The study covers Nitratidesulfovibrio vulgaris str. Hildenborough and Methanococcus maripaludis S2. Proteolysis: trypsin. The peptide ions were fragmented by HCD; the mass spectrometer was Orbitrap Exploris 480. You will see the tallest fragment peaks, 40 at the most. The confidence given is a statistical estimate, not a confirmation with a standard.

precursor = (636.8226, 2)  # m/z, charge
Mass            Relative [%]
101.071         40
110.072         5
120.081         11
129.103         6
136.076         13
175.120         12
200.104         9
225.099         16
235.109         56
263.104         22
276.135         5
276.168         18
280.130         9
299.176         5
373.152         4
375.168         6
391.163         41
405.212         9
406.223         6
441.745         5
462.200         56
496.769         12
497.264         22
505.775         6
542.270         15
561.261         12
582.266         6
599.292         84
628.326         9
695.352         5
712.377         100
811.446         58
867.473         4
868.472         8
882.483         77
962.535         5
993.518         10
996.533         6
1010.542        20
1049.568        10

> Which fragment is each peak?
[(175.120, "y1 +R"), (276.168, "y2 +T"), (405.212, "y3 +E"), (542.270, "y4 +H"), (599.292, "y5 +G"), (712.377, "y6 +I"), (811.446, "y7 +V"), (406.223, "y7 2+"), (882.483, "y8 +A"), (441.745, "y8 2+"), (1010.542, "y9 +Q"), (505.775, "y9 2+"), (263.104, "b2 +DF"), (391.163, "b3 +Q"), (462.200, "b4 +A"), (582.266, "y5-NH3"), (695.352, "y6-NH3"), (993.518, "y9-NH3"), (496.769, "y9-H2O 2+"), (497.264, "y9-NH3 2+"), (373.152, "b3-H2O"), (235.109, "a2"), (200.104, "QA internal"), (276.135, "FQ internal"), (101.071, "immonium Q"), (110.072, "immonium H"), (120.081, "immonium F")]

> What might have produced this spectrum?
DFQAVIGHETR
Probability correct: 0.99
Close rivals: none found

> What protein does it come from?
Tryptophan synthase beta chain (trpB-2, Q72EU8, Nitratidesulfovibrio vulgaris), residues 200 to 210.

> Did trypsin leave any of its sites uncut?
None.